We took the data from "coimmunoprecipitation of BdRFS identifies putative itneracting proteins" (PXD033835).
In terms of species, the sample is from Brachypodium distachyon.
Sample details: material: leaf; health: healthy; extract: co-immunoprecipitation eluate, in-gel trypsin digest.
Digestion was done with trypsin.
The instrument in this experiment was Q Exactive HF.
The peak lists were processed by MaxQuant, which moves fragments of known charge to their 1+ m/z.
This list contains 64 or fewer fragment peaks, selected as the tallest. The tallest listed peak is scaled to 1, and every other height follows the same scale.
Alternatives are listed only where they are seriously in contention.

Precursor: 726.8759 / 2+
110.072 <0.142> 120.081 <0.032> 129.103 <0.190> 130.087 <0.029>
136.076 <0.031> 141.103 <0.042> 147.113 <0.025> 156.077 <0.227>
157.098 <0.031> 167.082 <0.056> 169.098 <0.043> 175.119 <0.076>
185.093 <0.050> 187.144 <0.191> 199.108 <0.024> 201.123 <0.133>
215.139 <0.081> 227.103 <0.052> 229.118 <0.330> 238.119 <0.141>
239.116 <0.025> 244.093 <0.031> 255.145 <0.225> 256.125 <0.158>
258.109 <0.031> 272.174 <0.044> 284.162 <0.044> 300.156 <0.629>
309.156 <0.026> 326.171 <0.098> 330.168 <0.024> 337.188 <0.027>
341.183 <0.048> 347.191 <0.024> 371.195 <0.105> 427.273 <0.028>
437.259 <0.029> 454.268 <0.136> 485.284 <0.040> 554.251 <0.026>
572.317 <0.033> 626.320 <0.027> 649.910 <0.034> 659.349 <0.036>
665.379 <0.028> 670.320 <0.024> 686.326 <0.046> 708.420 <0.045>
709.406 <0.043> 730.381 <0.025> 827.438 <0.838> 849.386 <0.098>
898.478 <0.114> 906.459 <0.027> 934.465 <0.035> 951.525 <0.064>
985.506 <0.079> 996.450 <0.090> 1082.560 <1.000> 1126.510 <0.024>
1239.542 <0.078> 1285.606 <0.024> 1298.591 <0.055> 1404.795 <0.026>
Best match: DLAAPSAPASSPAAAR [99%]
Modified residues: none; Chemical formula: C61H101N19O22; Calculated monoisotopic mass: 1451.7369 Da; Error: +0.3 ppm; Matched intensity: 56%; Bonds covered: 11 of 15; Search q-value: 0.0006; From protein: Secondary thiamine-phosphate synthase enzyme (LOC100825696, A0A0Q3H192); Organism: Brachypodium distachyon; Termini: one end was not made by the enzyme; Order not fixed by the main ion series: D1-L2, P12-A15
Assignments: 141.103 (AP-CO internal), 157.098 (PS-CO internal), 167.082 (PS-H2O internal), 169.098 (AP internal), 175.119 (y1), 185.093 (PS internal), 201.123 (a2), 229.118 (b2), 300.156 (b3), 371.195 (b4), 485.284 (y5), 572.317 (y6), 626.320 (b7), 659.349 (y7), 730.381 (y8), 827.438 (y9), 898.478 (y10), 985.506 (y11), 1082.560 (y12)